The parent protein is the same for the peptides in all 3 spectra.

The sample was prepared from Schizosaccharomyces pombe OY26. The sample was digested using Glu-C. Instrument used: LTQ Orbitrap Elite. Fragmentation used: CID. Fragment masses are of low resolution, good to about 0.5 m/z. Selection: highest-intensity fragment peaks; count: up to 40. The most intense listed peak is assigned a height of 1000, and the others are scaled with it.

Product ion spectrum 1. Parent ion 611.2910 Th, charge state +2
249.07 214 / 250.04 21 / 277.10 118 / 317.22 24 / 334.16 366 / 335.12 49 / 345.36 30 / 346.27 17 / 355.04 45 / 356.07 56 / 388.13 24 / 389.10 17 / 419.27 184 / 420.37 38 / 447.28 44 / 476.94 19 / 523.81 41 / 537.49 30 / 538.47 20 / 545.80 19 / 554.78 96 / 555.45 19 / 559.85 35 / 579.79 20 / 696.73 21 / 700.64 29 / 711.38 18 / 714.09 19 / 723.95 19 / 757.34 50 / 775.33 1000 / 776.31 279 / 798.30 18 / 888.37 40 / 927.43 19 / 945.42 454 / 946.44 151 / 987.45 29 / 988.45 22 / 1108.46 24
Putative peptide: LYGLPRDGDSE
Estimated probability: 99%
Alternative assignments: none close
Annotated peaks:
| m/z | ion |
|---|---|
| 775.33 | y7+ |
| 388.13 | y7++ |
| 888.37 | y8+ |
| 945.42 | y9+ |
| 1108.46 | y10+ |
| 554.78 | y10++ |
| 277.10 | b2+ |
| 334.16 | b3+ |
| 447.28 | b4+ |
| 987.45 | b9+ |
| 757.34 | y7-H2O+ |
| 927.43 | y9-H2O+ |
| 249.07 | a2+ |
| 419.27 | a4+ |
| 776.31 | y7+ iso1 |
| 946.44 | y9+ iso1 |
| 988.45 | b9+ iso1 |

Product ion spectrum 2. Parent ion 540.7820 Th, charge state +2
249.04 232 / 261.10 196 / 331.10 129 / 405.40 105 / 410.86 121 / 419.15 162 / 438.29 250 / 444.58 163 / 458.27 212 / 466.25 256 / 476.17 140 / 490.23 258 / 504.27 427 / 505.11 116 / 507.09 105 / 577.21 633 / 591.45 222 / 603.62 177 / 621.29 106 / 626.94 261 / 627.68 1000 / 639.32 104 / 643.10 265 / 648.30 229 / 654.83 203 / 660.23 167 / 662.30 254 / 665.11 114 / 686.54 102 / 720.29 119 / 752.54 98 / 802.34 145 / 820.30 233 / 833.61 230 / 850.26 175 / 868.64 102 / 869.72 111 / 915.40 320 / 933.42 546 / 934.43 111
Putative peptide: LVGYASAGTIE
Estimated probability: 99%
Alternative assignments: none close
Annotated peaks:
| m/z | ion |
|---|---|
| 261.10 | y2+ |
| 419.15 | y4+ |
| 490.23 | y5+ |
| 577.21 | y6+ |
| 648.30 | y7+ |
| 504.27 | b5+ |
| 662.30 | b7+ |
| 820.30 | b9+ |
| 933.42 | b10+ |
| 802.34 | b9-H2O+ |
| 915.40 | b10-H2O+ |
| 505.11 | b5+ iso1 |
| 934.43 | b10+ iso1 |

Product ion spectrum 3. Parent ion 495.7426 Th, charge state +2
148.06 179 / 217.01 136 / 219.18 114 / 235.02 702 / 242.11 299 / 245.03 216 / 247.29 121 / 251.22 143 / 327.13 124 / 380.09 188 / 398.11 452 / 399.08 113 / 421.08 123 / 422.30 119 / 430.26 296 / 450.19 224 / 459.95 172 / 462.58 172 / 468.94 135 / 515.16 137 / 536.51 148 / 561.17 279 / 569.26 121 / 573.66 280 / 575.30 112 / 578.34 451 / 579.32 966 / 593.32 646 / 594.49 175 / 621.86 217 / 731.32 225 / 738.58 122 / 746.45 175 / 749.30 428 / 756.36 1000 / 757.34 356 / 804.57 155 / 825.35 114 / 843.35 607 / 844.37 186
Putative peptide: LKSTYYSE
Estimated probability: 99%
Alternative assignments: none close
Annotated peaks:
| m/z | ion |
|---|---|
| 148.06 | y1+ |
| 235.02 | y2+ |
| 398.11 | y3+ |
| 561.17 | y4+ |
| 749.30 | y6+ |
| 242.11 | b2+ |
| 430.26 | b4+ |
| 593.32 | b5+ |
| 756.36 | b6+ |
| 843.35 | b7+ |
| 217.01 | y2-H2O+ |
| 380.09 | y3-H2O+ |
| 575.30 | b5-H2O+ |
| 825.35 | b7-H2O+ |
| 399.08 | y3+ iso1 |
| 594.49 | b5+ iso1 |
| 757.34 | b6+ iso1 |
| 844.37 | b7+ iso1 |

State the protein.
Acetyl-CoA carboxylase (cut6, P78820).